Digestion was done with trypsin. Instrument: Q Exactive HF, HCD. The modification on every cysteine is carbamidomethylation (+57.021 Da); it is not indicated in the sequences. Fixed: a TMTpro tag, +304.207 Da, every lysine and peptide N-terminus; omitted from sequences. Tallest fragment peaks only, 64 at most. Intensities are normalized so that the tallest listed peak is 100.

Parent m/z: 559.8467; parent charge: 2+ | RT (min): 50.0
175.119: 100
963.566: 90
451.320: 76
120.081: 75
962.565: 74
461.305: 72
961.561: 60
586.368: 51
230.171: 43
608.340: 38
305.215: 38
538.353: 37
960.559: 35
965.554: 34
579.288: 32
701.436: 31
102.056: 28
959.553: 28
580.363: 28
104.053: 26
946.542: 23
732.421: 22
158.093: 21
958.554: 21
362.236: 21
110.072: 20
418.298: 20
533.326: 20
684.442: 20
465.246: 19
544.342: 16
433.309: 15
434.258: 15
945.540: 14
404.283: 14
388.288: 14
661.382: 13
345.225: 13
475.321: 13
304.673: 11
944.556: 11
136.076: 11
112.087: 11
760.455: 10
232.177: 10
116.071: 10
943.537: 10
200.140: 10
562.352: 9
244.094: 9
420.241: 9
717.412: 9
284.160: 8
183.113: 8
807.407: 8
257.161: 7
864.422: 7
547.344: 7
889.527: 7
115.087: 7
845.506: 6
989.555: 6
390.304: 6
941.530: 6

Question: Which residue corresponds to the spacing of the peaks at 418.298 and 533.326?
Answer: A difference of 115.028 is observed; it matches aspartate (D), residue mass 115.027.

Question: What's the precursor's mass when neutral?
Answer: First m/z − 1.00728, then × 2: 1117.679 Da.

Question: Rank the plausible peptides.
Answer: {"LDQALVR": 0.95}

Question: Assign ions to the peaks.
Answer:
y1 175.119
y5 586.368
b1 418.298
b2 533.326
b3 661.382
b4 732.421
b5 845.506
y1-NH3 158.093
y2-NH3 257.161
a1 390.304
R-NH3 immonium 112.087
whole tag 305.215

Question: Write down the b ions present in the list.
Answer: b1, b2, b3, b4 and b5.

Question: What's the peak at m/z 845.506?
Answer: m/z 845.506 represents b5, namely the first 5 residues (LDQAL), charge 1+.

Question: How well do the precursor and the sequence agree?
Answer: Calc. m/z 559.8463, error +0.8 ppm.